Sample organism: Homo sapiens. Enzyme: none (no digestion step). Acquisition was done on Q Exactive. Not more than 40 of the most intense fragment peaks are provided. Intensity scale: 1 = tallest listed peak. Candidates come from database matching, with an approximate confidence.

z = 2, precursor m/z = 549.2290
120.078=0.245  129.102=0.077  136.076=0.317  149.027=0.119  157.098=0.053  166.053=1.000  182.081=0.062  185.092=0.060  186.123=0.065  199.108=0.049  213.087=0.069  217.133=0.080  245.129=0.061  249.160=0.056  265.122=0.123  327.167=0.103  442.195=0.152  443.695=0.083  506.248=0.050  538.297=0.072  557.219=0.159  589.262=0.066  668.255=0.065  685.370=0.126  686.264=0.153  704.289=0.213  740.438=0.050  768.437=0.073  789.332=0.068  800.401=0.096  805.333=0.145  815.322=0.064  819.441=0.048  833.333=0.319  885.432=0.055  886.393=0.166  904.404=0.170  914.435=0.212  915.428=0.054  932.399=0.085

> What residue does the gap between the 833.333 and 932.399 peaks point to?
Measured gap 99.066 versus residue mass 99.068: a match to valine (V).

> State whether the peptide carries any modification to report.
Reportable modification: yes; oxidation on M9.

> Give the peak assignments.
[(166.053, "y1"), (265.122, "y2"), (245.129, "b2"), (589.262, "b5"), (704.289, "b6"), (833.333, "b7"), (932.399, "b8"), (789.332, "y7-64"), (815.322, "b7-18"), (217.133, "a2"), (805.333, "a7"), (904.404, "a8"), (199.108, "internal PT"), (327.167, "internal PTQ"), (442.195, "internal PTQD"), (557.219, "internal PTQDD"), (686.264, "internal PTQDDE")]

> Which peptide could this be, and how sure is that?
{"FPTQDDEVM(ox)": "99%"}

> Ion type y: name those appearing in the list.
y1 and y2.